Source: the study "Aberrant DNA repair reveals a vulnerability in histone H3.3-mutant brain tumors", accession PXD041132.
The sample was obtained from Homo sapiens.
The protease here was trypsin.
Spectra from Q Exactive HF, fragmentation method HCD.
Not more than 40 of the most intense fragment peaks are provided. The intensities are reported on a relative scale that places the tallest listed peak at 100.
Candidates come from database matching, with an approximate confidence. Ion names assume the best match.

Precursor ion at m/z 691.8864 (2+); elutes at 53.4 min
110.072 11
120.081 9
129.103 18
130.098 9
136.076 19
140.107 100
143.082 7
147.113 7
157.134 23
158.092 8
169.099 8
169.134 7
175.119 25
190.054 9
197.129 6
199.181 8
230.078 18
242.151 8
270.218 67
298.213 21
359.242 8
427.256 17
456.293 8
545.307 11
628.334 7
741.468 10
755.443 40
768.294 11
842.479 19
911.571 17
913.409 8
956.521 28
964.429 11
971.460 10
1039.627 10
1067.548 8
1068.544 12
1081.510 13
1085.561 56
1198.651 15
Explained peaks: 175.119 -> y1; 359.242 -> y3; 545.307 -> y5; 755.443 -> y7; 842.479 -> y8; 956.521 -> y9; 1085.561 -> y10; 1198.651 -> y11; 298.213 -> b2; 427.256 -> b3; 628.334 -> b5; 158.092 -> y1-NH3; 1067.548 -> y10-H2O; 1068.544 -> y10-NH3; 157.134 -> a1; 270.218 -> a2
Rank 1: K(prop)LENSPLGEALR
Confidence: 0.90
Elemental formula: C60H103N17O20; Explained intensity: 52%; Bond coverage: 8 of 11; Precursor neutral mass: 1381.758 Da